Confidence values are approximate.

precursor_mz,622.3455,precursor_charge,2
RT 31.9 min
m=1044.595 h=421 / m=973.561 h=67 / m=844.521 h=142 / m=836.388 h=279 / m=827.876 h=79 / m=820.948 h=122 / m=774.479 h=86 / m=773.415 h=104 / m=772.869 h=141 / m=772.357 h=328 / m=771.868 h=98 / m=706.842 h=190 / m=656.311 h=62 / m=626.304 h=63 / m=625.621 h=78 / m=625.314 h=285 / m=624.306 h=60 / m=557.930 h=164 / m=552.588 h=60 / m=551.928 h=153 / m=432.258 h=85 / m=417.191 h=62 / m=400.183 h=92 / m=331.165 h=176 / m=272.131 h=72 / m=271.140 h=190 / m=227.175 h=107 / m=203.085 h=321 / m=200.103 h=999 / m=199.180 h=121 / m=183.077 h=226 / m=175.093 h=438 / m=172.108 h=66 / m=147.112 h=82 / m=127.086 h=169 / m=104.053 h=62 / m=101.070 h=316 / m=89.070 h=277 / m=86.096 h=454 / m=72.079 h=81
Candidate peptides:
1. AQAEASLIEAIK [0.90]
PTMs: none
Molecular formula: C54H94N14O19
Calculated monoisotopic mass: 1242.6820 Da
Mass error: -4.4 ppm
From protein: Uncharacterized protein (MEALZ_1979, G4T312)
Position in protein: 107-118
Neutral mass: 1242.676 Da
Labelled peaks:
m=1044.595 h=421 "y10" / m=973.561 h=67 "y9" / m=844.521 h=142 "y8" / m=836.388 h=279 "n/a" / m=827.876 h=79 "n/a" / m=820.948 h=122 "n/a" / m=774.479 h=86 "n/a" / m=773.415 h=104 "n/a" / m=772.869 h=141 "n/a" / m=772.357 h=328 "n/a" / m=771.868 h=98 "n/a" / m=706.842 h=190 "n/a" / m=656.311 h=62 "n/a" / m=626.304 h=63 "n/a" / m=625.621 h=78 "n/a" / m=625.314 h=285 "n/a" / m=624.306 h=60 "n/a" / m=557.930 h=164 "n/a" / m=552.588 h=60 "n/a" / m=551.928 h=153 "n/a" / m=432.258 h=85 "n/a" / m=417.191 h=62 "n/a" / m=400.183 h=92 "b4" / m=331.165 h=176 "n/a" / m=272.131 h=72 "n/a" / m=271.140 h=190 "b3" / m=227.175 h=107 "n/a" / m=203.085 h=321 "n/a" / m=200.103 h=999 "b2" / m=199.180 h=121 "n/a" / m=183.077 h=226 "b2-NH3" / m=175.093 h=438 "n/a" / m=172.108 h=66 "a2" / m=147.112 h=82 "y1" / m=127.086 h=169 "n/a" / m=104.053 h=62 "n/a" / m=101.070 h=316 "immonium Q" / m=89.070 h=277 "n/a" / m=86.096 h=454 "immonium L/I" / m=72.079 h=81 "n/a"

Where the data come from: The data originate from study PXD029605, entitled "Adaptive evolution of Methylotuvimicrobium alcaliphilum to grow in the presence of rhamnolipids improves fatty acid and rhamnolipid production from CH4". The sample material stems from Methylotuvimicrobium alcaliphilum 20Z. Sample conditions: material: cells; medium: Pi medium with methane. The digest was prepared with trypsin. What were the spectra measured on? 6550 iFunnel Q-TOF LC/MS.